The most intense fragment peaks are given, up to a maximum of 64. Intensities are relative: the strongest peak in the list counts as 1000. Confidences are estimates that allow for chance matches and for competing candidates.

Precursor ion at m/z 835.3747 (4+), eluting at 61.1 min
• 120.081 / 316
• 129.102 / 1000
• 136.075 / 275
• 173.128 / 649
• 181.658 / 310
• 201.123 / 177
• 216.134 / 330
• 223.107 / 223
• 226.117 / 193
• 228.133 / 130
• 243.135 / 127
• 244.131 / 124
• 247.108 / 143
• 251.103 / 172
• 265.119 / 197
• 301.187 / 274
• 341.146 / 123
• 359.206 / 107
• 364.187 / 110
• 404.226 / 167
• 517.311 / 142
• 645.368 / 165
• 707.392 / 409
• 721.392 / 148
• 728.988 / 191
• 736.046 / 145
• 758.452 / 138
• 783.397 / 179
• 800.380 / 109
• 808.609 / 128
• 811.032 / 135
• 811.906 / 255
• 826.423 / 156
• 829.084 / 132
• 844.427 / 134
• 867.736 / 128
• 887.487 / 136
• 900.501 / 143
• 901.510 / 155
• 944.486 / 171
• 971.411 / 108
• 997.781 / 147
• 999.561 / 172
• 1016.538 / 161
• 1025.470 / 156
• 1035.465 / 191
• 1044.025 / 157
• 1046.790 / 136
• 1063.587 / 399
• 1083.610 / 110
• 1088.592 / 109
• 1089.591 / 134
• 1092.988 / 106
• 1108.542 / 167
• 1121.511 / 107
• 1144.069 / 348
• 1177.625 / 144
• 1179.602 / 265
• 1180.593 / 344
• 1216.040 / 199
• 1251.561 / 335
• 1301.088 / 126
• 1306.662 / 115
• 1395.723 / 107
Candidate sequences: unidentified
Measured neutral mass: 3337.470 Da

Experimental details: Derived from Mus musculus. Recorded for this sample: material: keratinocytes; genotype: Cre-inducible TurboID-MAP3K1 transgenic. The digestion used trypsin. MS instrument: Orbitrap Eclipse | fragmentation: HCD.